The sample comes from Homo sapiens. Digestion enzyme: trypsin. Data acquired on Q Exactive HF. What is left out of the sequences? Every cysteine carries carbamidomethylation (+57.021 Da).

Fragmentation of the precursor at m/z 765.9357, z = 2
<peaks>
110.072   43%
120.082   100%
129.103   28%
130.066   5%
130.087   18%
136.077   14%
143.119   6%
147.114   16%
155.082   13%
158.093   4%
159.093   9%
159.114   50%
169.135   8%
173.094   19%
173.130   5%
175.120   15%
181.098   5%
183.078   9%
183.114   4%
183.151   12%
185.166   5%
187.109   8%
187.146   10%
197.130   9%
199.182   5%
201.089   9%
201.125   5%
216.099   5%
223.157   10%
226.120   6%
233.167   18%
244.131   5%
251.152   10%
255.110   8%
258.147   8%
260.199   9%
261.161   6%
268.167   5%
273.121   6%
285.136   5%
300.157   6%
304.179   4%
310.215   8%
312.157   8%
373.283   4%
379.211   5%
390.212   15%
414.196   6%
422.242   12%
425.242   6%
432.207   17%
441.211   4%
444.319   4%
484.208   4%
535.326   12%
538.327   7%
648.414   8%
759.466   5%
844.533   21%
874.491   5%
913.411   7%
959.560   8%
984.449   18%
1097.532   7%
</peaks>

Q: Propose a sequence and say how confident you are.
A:
  SVGNTIDPVILFQK 0.99

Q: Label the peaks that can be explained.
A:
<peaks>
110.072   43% [n/a]
120.082   100% [immonium F]
129.103   28% [y1-H2O]
130.066   5% [n/a]
130.087   18% [y1-NH3]
136.077   14% [n/a]
143.119   6% [n/a]
147.114   16% [y1]
155.082   13% [n/a]
158.093   4% [n/a]
159.093   9% [n/a]
159.114   50% [a2]
169.135   8% [n/a]
173.094   19% [n/a]
173.130   5% [n/a]
175.120   15% [n/a]
181.098   5% [n/a]
183.078   9% [n/a]
183.114   4% [n/a]
183.151   12% [n/a]
185.166   5% [n/a]
187.109   8% [b2]
187.146   10% [n/a]
197.130   9% [n/a]
199.182   5% [n/a]
201.089   9% [n/a]
201.125   5% [n/a]
216.099   5% [n/a]
223.157   10% [n/a]
226.120   6% [b3-H2O]
233.167   18% [n/a]
244.131   5% [b3]
251.152   10% [n/a]
255.110   8% [internal GNT-H2O]
258.147   8% [y2-NH3]
260.199   9% [n/a]
261.161   6% [n/a]
268.167   5% [n/a]
273.121   6% [internal GNT]
285.136   5% [n/a]
300.157   6% [n/a]
304.179   4% [n/a]
310.215   8% [internal PVI]
312.157   8% [internal DPV]
373.283   4% [n/a]
379.211   5% [n/a]
390.212   15% [n/a]
414.196   6% [n/a]
422.242   12% [y3]
425.242   6% [internal IDPV]
432.207   17% [n/a]
441.211   4% [b5-H2O]
444.319   4% [n/a]
484.208   4% [n/a]
535.326   12% [y4]
538.327   7% [n/a]
648.414   8% [y5]
759.466   5% [n/a]
844.533   21% [y7]
874.491   5% [n/a]
913.411   7% [n/a]
959.560   8% [y8]
984.449   18% [n/a]
1097.532   7% [n/a]
</peaks>
Further peaks fit a co-eluting peptide: EAFLNTEDKGDSLDSVEALIK/3 at m/z 765.39, with 201.089 b2; 260.199 y2; 373.283 y3; 444.319 y4; 759.466 y7; 874.491 y8